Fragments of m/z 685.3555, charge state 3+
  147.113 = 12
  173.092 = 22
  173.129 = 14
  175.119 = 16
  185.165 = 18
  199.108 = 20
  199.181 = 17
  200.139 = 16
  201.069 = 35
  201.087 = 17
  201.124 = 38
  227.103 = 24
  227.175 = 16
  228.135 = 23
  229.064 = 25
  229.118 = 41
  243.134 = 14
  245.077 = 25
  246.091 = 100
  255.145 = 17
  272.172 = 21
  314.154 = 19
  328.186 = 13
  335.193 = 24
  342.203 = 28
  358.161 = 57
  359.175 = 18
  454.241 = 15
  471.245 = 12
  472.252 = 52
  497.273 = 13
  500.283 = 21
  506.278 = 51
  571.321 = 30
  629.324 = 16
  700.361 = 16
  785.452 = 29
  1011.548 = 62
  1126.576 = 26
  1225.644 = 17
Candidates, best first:
1. MNLQ[Deamidated]DLLVDPETIVHSTK, probability 0.85
2. MNLQDLLVDPETIVHSTK picked at isotope +1, probability 0.10
The extra dalton could be deamidation or an isotope peak.
Calculated mass: 2053.0402 Da
Mass error: +2.2 ppm
Explained intensity: 78%
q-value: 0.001
Measured neutral mass: 2053.045 Da
Explained peaks (first sequence):
246.09,b2
1011.55,y9
358.16,int(LQ[Deamidated]D)
472.25,y4
506.28,y9^2
229.12,int(DL)
201.12,int(DL-28)
571.32,y5
785.45,y7
342.20,int(DLL)
1126.58,y10
229.06,b2-17
245.08,int(Q[Deamidated]D)
227.10,int(PE)
335.19,y3
228.14,int(NL)
199.11,int(PE-28)
359.18,b3
1225.64,y11
199.18,int(LL-28)
200.14,int(NL-28)
227.18,int(LL)
454.24,y4-18
243.13,int(LQ[Deamidated])
328.19,int(LVD)
497.27,y9-18^2
471.25,int(LQ[Deamidated]DL)
147.11,y1

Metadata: Sample details: organism: Vibrio anguillarum. Protease used: trypsin. Acquisition: HCD on Q Exactive.